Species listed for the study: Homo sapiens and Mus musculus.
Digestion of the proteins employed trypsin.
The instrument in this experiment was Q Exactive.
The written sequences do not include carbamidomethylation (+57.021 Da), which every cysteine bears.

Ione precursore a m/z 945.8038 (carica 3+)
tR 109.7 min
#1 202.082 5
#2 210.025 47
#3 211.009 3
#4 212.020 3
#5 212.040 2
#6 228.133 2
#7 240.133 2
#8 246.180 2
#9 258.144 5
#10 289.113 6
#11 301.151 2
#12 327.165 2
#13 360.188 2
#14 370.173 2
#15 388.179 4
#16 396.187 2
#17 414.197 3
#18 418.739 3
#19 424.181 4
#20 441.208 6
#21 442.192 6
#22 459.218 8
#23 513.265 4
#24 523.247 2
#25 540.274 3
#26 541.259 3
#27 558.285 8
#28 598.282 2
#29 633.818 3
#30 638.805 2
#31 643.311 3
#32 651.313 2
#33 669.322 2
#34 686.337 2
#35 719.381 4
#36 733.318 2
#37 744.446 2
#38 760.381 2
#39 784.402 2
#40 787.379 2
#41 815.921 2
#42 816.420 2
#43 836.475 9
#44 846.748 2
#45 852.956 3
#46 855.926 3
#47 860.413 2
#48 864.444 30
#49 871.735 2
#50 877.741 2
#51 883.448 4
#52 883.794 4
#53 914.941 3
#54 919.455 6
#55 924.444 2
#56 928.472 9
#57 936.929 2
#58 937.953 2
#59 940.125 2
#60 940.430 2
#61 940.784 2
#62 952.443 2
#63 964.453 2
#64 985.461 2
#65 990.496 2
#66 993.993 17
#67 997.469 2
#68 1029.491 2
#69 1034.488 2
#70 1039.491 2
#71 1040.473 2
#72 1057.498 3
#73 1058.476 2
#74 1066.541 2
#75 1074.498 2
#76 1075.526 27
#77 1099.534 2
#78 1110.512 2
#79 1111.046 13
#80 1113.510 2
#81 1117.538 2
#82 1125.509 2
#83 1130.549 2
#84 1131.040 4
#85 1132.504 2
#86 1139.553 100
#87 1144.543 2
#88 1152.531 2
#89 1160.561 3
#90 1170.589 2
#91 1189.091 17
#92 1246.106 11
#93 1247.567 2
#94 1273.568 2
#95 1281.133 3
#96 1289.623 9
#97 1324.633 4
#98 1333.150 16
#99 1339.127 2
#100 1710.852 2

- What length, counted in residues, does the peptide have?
  Number of residues: 26.

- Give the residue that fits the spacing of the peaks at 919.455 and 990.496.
  The residue matching the gap of 71.041 is alanine (A), residue mass 71.037.

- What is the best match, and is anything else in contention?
  AVSSNVGAYMQPGARENIAYLTHTER
P(correct): 0.99

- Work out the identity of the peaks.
  1139.55 = y(20)(2+) | 864.44 = y(15)(2+) | 1075.53 = y(18)(2+) | 1189.09 = y(21)(2+) | 993.99 = y(17)(2+) | 1333.15 = y(24)(2+) | 1111.05 = y(19)(2+) | 1246.11 = y(22)(2+) | 1289.62 = y(23)(2+) | 928.47 = y(16)(2+) | 459.22 = b(5) | 558.29 = b(6) | 919.46 = y(7) | 441.21 = b(5)-H2O | 289.11 = internal SSN | 442.19 = b(5)-NH3 | 202.08 = internal SN | 258.14 = b(3) | 1131.04 = y(20)-NH3(2+) | 1324.63 = y(24)-NH3(2+) | 388.18 = y(3)-NH3 | 914.94 = b(18)-NH3(2+) | 855.93 = y(15)-NH3(2+) | 541.26 = b(6)-NH3 | 643.31 = y(5) | 540.27 = b(6)-H2O | 327.17 = b(4)-H2O | 1130.55 = y(20)-H2O(2+) | 816.42 = y(14)(2+) iso1 | 240.13 = b(3)-H2O | 1710.85 = y(15)-NH3 | 228.13 = internal NI | 990.50 = y(8) | 940.13 = parent-NH3(3+) | 669.32 = b(8)-NH3 | 815.92 = y(14)(2+) | 301.15 = internal SNV | 686.34 = b(8) | 598.28 = b(7)-NH3